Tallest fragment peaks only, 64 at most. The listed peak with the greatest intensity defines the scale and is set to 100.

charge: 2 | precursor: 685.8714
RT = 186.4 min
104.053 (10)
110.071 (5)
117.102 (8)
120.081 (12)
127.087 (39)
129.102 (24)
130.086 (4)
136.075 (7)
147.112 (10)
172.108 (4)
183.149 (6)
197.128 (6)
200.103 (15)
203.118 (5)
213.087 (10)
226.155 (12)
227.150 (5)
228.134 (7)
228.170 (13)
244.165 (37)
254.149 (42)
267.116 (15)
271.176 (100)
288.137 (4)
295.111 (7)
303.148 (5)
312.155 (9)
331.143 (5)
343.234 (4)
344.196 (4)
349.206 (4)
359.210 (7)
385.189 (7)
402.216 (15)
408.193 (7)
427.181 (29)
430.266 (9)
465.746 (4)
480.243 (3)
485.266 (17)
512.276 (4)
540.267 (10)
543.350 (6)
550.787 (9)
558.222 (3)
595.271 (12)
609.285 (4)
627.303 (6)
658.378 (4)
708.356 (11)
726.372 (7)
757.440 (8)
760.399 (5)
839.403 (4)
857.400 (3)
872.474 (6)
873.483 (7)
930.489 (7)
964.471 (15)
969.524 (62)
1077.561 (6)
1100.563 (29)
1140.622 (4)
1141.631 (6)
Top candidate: (+43.01)-VKMPDVDISVPK
Assignment confidence: 99%
Elemental formula: C60H103N15O19S
Theoretical neutral mass: 1369.7275 Da
Error: +0.5 ppm
Share of listed intensity explained: 62%
Cleavages seen: 10 of 11
Protein match: Neuroblast differentiation-associated protein AHNAK (AHNAK, Q09666)
Organism: Homo sapiens
Neutral mass: 1369.728 Da
Order not shown by the fragments: V1-K2
Fragment matches:
104.05	imm. M
129.10	y1-H2O
130.09	y1-NH3
147.11	y1
197.13	int VP
213.09	int PD
226.16	y2-H2O
244.17	y2
254.15	b2-NH3
271.18	b2
312.16	int PDV
343.23	y3
385.19	b3-NH3
402.22	b3
427.18	int PDVD
430.27	y4
485.27	y9 2+
540.27	int PDVDI
543.35	y5
550.79	y10 2+
658.38	y6
757.44	y7
872.47	y8
969.52	y9
1100.56	y10

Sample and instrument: Organism: Homo sapiens. The sample: strain: LoVo. Protease: trypsin. The technique used to fragment the peptides was HCD.